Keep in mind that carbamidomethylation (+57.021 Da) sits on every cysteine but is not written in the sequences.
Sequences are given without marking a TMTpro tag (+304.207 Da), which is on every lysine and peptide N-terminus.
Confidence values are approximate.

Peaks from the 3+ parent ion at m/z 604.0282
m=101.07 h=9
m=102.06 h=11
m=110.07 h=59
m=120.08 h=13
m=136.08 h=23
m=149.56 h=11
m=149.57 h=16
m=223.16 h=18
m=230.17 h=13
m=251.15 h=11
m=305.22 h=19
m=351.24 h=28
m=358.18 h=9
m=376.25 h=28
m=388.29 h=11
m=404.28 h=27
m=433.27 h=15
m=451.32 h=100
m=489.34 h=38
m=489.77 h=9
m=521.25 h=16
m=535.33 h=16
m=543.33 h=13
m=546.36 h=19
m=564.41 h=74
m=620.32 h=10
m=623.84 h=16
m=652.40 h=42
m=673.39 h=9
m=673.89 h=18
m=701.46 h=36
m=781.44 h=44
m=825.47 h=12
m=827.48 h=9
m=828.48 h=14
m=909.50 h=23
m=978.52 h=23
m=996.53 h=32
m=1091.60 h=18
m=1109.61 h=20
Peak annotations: {"451.32": "y1", "564.41": "y2", "110.07": "immonium H", "781.44": "b4", "652.40": "b3", "489.34": "b2", "701.46": "y3", "996.53": "b6", "376.25": "b1", "351.24": "y3++", "978.52": "b6-H2O", "136.08": "immonium Y", "909.50": "b5", "1109.61": "b7", "305.22": "tag ion", "223.16": "int. LH-CO", "1091.60": "b7-H2O", "623.84": "b8++", "251.15": "int. LH", "102.06": "immonium E", "101.07": "immonium Q"}
Putative IDs:
1. ALYEQSLHIK [0.99]
Error: -1.0 ppm
Protein: COP9 signalosome complex subunit 2 (Cops2, P61202)
Protein's organism: Mus musculus
Order not shown by the fragments: none

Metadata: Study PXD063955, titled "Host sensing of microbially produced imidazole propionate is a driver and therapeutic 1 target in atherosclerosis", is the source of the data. Sample: Mus musculus. Proteins were cut into peptides with trypsin. Data were collected with HCD fragmentation on Orbitrap Fusion.